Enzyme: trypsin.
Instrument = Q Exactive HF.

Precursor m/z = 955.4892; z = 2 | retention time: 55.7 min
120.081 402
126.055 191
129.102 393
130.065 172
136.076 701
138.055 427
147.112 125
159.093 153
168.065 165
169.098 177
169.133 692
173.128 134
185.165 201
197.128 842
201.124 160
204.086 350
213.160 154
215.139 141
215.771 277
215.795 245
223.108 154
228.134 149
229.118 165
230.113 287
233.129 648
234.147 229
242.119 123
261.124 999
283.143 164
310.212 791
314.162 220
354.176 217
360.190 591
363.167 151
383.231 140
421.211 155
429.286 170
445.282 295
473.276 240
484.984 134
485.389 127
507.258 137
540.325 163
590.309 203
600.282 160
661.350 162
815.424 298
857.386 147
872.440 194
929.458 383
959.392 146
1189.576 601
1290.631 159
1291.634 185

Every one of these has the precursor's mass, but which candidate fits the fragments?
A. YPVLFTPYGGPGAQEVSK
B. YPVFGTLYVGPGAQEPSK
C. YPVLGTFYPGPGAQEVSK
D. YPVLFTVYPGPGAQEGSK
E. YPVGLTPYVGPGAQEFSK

A. b and y ion matches: 12 for A, 5 for B, 9 for C, 7 for D and 4 for E.

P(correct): 99%
Assigned peaks:
* 147.112 = y1 +K
* 234.147 = y2 +S
* 590.309 = y5 +QEV
* 661.350 = y6 +A
* 815.424 = y8 +PG
* 872.440 = y9 +G
* 929.458 = y10 +G
* 1189.576 = y12 +PY
* 1290.631 = y13 +T
* 261.124 = b2 +YP
* 360.190 = b3 +V
* 473.276 = b4 +L
* 129.102 = y1-H2O
* 233.129 = a2
* 445.282 = a4
* 310.212 = internal-PVL
* 354.176 = internal-PGAQ
* 120.081 = imm F
* 136.076 = imm Y
* 1291.634 = y13 isotope